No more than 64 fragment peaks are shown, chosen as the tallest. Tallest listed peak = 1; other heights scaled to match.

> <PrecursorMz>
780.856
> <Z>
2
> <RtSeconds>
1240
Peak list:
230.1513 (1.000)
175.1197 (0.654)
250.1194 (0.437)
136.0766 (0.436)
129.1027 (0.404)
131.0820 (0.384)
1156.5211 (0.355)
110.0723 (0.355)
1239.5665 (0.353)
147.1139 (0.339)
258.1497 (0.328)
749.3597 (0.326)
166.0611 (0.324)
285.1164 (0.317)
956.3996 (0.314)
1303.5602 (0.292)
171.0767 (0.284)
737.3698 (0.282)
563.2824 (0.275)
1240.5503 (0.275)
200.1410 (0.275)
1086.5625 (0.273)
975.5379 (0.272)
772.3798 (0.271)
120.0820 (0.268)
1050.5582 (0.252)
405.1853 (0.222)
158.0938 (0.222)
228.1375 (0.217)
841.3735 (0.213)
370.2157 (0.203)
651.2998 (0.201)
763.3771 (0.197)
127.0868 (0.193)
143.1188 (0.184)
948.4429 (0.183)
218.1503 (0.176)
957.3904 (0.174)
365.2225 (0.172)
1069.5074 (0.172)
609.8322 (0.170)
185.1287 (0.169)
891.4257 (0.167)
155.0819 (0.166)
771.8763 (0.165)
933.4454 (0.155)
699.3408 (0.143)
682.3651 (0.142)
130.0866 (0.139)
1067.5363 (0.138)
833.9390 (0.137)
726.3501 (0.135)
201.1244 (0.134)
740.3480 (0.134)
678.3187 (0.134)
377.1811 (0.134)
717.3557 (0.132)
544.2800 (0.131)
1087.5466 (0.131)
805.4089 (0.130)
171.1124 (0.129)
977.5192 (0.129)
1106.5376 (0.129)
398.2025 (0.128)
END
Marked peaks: 175.12 -> y1 +R | 377.18 -> y3 +SD | 563.28 -> y5 +SV | 678.32 -> y6 +D | 841.37 -> y7 +Y | 956.40 -> y8 +D | 1069.51 -> y9 +L | 1156.52 -> y10 +S | 1303.56 -> y11 +M[Oxidation] | 258.15 -> b2 +[Carbamidomethyl]-TV | 405.19 -> b3 +M[Oxidation] | 158.09 -> y1-NH3 | 1239.57 -> y11-CH4SO | 131.08 -> a1 | 230.15 -> a2 | 136.08 -> Imm-Y
Assignment: [Carbamidomethyl]-TVM[Oxidation]SLDYDSVSDR
P(correct): 65%

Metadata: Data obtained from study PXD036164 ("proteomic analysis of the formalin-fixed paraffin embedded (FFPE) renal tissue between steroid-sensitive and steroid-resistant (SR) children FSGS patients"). organism=Homo sapiens. Experimental condition: material: kidney biopsy, formalin-fixed paraffin-embedded; clinical group: focal segmental glomerulosclerosis (children). Peptides were generated by digestion with trypsin. Fragment spectra were generated by HCD and measured on Q Exactive HF.